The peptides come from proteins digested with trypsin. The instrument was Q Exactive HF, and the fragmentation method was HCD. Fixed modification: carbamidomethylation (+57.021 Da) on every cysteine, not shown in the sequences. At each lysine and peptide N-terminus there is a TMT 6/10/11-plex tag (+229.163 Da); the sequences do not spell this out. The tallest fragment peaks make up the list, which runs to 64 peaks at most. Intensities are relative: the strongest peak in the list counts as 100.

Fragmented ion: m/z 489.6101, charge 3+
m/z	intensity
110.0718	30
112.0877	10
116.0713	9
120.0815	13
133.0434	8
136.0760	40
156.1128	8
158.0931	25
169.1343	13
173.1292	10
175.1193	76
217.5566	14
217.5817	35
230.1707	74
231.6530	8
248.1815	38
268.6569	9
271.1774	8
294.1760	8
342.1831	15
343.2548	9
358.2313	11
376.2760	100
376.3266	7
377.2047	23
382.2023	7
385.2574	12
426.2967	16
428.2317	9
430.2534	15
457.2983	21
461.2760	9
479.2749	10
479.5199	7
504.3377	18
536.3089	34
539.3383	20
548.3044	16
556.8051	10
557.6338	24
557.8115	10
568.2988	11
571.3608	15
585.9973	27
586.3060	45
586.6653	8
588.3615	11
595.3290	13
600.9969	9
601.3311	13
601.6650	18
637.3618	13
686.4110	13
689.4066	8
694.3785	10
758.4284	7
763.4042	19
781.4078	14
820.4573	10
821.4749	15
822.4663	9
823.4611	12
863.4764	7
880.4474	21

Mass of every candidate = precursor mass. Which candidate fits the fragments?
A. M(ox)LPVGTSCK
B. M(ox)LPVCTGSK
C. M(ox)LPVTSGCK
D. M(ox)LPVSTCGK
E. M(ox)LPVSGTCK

E, peptide M(ox)LPVSGTCK. Compare the matched b and y ions: 6 for A, 4 for B, 6 for C, 5 for D and 8 for E.

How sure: almost certain
Interpreted peaks:
y1 376.2760
whole tag 230.1707
y2 536.3089
b1 377.2047
y5-18 763.4042
y5 781.4078
b4 686.4110
y3 637.3618
y4 694.3785
y2^2 268.6569
C(cam) immonium 133.0434
y5-18^2 382.2023